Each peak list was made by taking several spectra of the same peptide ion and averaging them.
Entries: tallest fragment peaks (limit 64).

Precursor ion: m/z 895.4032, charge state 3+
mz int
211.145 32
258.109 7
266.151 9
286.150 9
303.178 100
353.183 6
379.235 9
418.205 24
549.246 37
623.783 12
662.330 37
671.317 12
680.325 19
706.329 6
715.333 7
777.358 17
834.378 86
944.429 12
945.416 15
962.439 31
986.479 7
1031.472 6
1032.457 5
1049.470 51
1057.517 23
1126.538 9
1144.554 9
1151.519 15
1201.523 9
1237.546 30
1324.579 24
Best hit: LPPASSSTTSGASN[Deamidated]TSSTSQGDIMDQR
Confidence in the match: almost certain, 99%
Lower-ranked matches: none close
Modified residues: deamidation on N14 | Formula: C105H174N32O48S | Share of listed intensity explained: 85% | Cleavages seen: 15 of 26 | Taxon: Escherichia coli | Order not shown by the fragments: L1-P2, P3-A4, S5-G11, N14-T15, S17-T18, Q26-R27
Identified fragments: 211.145 [b2] | 266.151 [PPA internal] | 286.150 [y2-NH3] | 303.178 [y2] | 353.183 [PPAS internal] | 379.235 [b4] | 418.205 [y3] | 549.246 [y4] | 662.330 [y5] | 777.358 [y6] | 834.378 [y7] | 944.429 [y8-H2O] | 945.416 [y8-NH3] | 962.439 [y8] | 986.479 [b11] | 1049.470 [y9] | 1057.517 [b12] | 1126.538 [b13-H2O] | 1144.554 [b13] | 1237.546 [y11] | 1324.579 [y12]

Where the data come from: Sample organism: Escherichia coli. The fragmentation method was HCD.